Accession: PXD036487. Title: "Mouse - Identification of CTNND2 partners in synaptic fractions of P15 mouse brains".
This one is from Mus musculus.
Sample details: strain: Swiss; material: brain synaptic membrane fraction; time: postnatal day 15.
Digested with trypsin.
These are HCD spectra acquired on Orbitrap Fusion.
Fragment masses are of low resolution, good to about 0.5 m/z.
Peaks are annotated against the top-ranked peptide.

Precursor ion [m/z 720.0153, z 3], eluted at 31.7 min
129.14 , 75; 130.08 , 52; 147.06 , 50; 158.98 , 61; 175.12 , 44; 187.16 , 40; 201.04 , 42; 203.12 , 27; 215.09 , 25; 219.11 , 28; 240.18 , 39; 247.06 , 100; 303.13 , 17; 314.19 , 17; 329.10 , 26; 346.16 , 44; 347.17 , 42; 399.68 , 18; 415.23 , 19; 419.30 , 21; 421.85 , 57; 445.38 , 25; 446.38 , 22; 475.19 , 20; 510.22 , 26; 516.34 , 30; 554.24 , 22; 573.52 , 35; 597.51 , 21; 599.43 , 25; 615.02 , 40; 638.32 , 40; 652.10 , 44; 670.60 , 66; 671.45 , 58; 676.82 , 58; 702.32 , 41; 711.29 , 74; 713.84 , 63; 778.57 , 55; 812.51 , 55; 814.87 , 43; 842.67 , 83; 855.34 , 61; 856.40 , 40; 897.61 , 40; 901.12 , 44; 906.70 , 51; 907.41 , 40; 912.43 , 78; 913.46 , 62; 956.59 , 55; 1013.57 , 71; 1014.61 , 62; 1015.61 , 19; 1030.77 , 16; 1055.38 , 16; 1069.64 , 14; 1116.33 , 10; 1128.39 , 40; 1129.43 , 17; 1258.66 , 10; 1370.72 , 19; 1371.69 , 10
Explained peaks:
| m/z | ion |
|---|---|
| 147.06 | y1 |
| 347.17 | y3 |
| 510.22 | y4 |
| 711.29 | y7 |
| 399.68 | y8^2 |
| 855.34 | y9 |
| 912.43 | y10 |
| 1128.39 | y12 |
| 1370.72 | y14 |
| 778.57 | y16^2 |
| 842.67 | y17^2 |
| 907.41 | y18^2 |
| 956.59 | y19^2 |
| 638.32 | y19^3 |
| 247.06 | b2 |
| 346.16 | b3 |
| 475.19 | b4 |
| 573.52 | b10^2 |
| 652.10 | b12^2 |
| 129.14 | y1-18 |
| 219.11 | a2 |
| 329.10 | y3-18 or b3-17 |
| 856.40 | y9 isotope |
| 1129.43 | y12 isotope |
| 1371.69 | y14 isotope |
Proposed sequence: MDVEKGKIEDTGGSGGSYSIK
Certainty: almost certain
Modified residues: none; Chemical formula: C90H148N24O35S; Precursor error: -0.9 ppm; Cleavages seen: 14 of 20; Protein: Beclin-1 (Becn1, O88597); Position in protein: 394-414; Species: Mus musculus; Observed mass: 2157.024 Da; Residues whose order the peaks leave open: M1-D2, G6-K7, I8-E9, G15-S17, S19-I20